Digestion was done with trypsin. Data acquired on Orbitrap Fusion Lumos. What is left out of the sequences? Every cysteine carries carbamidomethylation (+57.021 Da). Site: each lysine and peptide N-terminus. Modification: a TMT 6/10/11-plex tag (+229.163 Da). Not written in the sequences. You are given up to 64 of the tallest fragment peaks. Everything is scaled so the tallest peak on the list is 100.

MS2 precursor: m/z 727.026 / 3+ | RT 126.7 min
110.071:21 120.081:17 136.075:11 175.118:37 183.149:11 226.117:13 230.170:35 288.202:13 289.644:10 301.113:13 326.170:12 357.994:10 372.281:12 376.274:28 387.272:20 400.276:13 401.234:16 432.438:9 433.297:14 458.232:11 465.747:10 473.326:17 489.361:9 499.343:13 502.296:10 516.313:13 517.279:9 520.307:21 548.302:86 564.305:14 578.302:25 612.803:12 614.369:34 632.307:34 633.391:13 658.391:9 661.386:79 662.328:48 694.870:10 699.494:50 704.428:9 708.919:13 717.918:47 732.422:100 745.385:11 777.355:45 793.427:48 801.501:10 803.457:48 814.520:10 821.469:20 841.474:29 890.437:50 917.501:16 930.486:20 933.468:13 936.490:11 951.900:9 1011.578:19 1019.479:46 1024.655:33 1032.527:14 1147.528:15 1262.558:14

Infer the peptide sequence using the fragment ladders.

Precursor (3+) at m/z 727.026: neutral mass 2178.056 Da.

y series | from C-terminus | start H2O + H+ (19.018):
y1 175.118: +156.100 = R
y2 288.202: +113.084 = L/I
y3 387.272: +99.070 = V
y4 502.296: +115.024 = D
y5 662.328: +160.032 = C(+57.02)
y6 777.355: +115.027 = D
y7 890.437: +113.082 = L/I
y8 1019.479: +129.042 = E
y9 1147.528: +128.049 = Q
y10 1262.558: +115.030 = D
What is left from the last y ion to MH+: 916.51 = an unread stretch

From a start of one proton (1.007), the b ions read from the N-terminal end:
b2 401.234: +400.227 = a gap (could be G + N, after taking off the terminal +229.16, in either order)
b3 548.302: +147.068 = F
b4 661.386: +113.084 = L/I
b5 732.422: +71.036 = A
b6 803.457: +71.035 = A
b7 917.501: +114.044 = N
b8 1032.527: +115.026 = D

The steps fix [gap 400.227]FLAANDQELDCDVLR, where a mass stands for residues that they leave open. Read L as L or I.

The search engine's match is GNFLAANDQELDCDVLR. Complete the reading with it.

[+229.1629]-GN accounts for the 400.227 gap (calc. 400.227).
Calculated mass 2178.058 Da; observed 2178.056 Da.

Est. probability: 0.99
Fragment matches:
120.081	Imm-F
175.118	y1+
230.170	tag ion
288.202	y2+
301.113	internal-AND
387.272	y3+
401.234	b2+
502.296	y4+
520.307	a3+
548.302	b3+
633.391	a4+
661.386	b4+
662.328	y5+
704.428	a5+
732.422	b5+
777.355	y6+
803.457	b6+
890.437	y7+
917.501	b7+
1019.479	y8+
1032.527	b8+
1147.528	y9+
1262.558	y10+
Likely co-fragmented peptide: FTISDHPQPIDPLLK [z=3] - y1+ 376.274, y2+ 489.361, y4+ 699.494, b5+ 793.427, y5+ 814.520, b6+ 930.486, y7+ 1024.655